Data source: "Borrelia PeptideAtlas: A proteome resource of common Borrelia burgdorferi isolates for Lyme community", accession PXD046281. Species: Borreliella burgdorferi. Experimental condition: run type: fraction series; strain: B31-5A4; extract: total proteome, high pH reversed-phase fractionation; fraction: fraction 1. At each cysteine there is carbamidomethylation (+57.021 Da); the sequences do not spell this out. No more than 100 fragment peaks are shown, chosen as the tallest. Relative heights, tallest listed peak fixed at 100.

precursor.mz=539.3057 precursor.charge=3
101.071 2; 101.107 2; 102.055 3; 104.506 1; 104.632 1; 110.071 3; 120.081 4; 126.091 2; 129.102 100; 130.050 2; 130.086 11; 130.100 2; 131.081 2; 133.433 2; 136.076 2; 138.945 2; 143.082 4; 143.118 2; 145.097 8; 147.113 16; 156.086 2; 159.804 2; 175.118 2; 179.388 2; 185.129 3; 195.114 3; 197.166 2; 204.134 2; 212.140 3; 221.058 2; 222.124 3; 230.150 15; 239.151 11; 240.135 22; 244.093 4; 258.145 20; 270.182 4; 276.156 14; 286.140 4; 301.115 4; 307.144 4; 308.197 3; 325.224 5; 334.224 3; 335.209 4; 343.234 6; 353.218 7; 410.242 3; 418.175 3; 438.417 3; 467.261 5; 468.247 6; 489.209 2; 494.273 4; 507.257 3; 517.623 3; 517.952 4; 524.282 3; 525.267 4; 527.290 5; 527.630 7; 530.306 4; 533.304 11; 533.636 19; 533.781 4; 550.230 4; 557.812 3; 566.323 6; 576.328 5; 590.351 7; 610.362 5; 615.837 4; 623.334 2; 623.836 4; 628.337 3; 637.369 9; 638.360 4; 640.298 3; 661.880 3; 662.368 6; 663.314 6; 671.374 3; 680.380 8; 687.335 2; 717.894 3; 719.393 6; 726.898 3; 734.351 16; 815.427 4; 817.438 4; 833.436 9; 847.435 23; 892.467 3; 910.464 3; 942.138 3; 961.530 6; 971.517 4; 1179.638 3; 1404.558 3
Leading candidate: unknown
Observed mass: 1614.895 Da